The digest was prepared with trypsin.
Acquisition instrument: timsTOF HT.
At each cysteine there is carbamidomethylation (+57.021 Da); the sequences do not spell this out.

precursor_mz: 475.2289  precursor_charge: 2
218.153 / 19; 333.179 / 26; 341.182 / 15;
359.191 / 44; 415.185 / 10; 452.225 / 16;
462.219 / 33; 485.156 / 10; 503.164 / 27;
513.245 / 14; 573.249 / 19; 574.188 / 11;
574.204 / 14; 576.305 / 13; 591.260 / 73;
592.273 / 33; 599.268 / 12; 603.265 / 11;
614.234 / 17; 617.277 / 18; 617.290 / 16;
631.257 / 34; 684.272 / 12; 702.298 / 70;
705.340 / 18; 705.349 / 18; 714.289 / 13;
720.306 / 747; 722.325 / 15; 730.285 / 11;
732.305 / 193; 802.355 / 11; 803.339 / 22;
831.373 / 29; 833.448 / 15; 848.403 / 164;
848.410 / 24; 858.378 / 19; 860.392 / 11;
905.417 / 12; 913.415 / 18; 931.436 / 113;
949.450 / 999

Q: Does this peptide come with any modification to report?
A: No modifications to list.

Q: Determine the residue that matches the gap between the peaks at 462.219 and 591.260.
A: A gap of 129.041 fits glutamate (E), residue mass 129.043.

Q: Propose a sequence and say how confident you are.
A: TKEEEDAK
Confidence: 99%
Runners-up: none close

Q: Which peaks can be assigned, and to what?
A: 218.153 (y(2)), 333.179 (y(3)), 341.182 (b(3)-H2O), 359.191 (b(3)), 462.219 (y(4)), 503.164 (EEED internal), 573.249 (y(5)-H2O), 591.260 (y(5)), 599.268 (b(5)-H2O), 617.277 (b(5)), 702.298 (y(6)-H2O), 714.289 (b(6)-H2O), 720.306 (y(6)), 732.305 (b(6)), 803.339 (b(7)), 831.373 (y(7)-NH3), 848.403 (y(7)), 949.450 (p)

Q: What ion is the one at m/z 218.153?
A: m/z 218.153 is y(2): the last 2 residues (AK), charge 1+.

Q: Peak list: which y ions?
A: y2, y3, y4, y5, y6 and y7.

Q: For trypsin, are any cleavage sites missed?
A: The sequence shows 1: after K2.

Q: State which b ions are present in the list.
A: b3, b5, b6 and b7.